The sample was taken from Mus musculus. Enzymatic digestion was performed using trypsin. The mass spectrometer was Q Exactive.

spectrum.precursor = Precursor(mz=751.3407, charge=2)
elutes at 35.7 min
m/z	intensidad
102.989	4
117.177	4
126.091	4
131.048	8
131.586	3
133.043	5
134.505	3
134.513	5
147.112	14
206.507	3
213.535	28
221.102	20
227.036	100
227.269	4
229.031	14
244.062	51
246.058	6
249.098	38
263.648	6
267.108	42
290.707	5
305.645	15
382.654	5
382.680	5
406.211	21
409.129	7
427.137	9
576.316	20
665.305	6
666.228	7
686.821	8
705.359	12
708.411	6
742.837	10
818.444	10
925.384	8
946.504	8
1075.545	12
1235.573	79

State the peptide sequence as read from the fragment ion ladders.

Precursor m/z 751.3407, charge 2+, neutral mass 1500.667 Da.

Stepping through the y ions from the C-terminus, beginning from water plus a proton (19.018):
y1 147.112: +128.094 = K
y3 406.211: +259.099 = tentatively C(+57.02) + V, or M + Q, order unknown
y ion 576.316: +170.105 = tentatively A + V, or G + L/I, order unknown
y ion 705.359: +129.043 = E
y ion 818.444: +113.085 = L/I
y ion 946.504: +128.060 = Q
y ion 1075.545: +129.041 = E
y ion 1235.573: +160.028 = C(+57.02)
MH+ minus the last y ion: 266.10 = tentatively E + H, order unknown

Beginning at a proton (1.007), read the b ions from the N-terminus:
b2 267.108: +266.101 = tentatively E + H, order unknown
b3 427.137: +160.029 = C(+57.02)

Together the steps give (266.101 Da)C(+57.02)EQLE(170.105 Da)(259.099 Da)K, with each open stretch written as its mass. Each L may be isoleucine.

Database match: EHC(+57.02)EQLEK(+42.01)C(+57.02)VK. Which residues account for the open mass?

266.101 = EH (calculated 266.102)
170.105 = K(+42.01) (calculated 170.106)
259.099 = C(+57.02)V (calculated 259.099)
The whole peptide comes to 1500.670 Da, against 1500.667 measured.

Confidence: almost certain
Peak identities:
- y9, 1235.573
- b2, 267.108
- b2-H2O, 249.098
- y3, 406.211
- y4, 576.316
- y1, 147.112
- y8, 1075.545
- y5, 705.359
- y6, 818.444
- b3, 427.137
- y7, 946.504
- y10 2+, 686.821
- b5-H2O, 666.228
- b3-H2O, 409.129
- immonium C(cam), 133.043
- immonium K(ac)-NH3, 126.091